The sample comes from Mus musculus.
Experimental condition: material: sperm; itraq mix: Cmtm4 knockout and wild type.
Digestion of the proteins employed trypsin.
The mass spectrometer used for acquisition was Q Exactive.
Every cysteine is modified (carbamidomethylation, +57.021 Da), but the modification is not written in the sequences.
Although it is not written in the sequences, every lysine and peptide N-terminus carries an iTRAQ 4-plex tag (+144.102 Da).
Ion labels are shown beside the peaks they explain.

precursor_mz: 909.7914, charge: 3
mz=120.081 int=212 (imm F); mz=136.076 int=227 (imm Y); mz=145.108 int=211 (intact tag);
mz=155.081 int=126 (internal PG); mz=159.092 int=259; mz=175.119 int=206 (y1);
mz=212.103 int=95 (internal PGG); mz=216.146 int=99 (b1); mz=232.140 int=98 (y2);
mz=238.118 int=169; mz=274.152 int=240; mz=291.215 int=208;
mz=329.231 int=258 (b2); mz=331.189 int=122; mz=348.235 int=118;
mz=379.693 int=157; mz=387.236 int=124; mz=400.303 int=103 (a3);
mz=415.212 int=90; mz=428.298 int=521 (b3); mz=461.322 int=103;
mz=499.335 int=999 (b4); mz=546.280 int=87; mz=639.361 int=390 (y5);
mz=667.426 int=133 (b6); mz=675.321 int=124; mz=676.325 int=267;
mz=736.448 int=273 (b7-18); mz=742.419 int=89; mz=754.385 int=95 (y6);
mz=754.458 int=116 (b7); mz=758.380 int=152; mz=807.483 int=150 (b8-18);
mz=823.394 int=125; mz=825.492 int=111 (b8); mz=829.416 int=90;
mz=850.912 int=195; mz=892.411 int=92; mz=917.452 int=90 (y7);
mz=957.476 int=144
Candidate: ALVAPASALAPGGNSGNSMYDFFLGR
Confidence in the match: 0.90
Modified residues: only the fixed ones
Precursor error: -3.1 ppm
Bonds covered: 12 of 25
Source protein: Delta(14)-sterol reductase TM7SF2 (Tm7sf2, Q71KT5)
Protein's organism: Mus musculus
Observed mass: 2726.352 Da
Order not shown by the fragments: P5-A6, L9-M19, F22-L24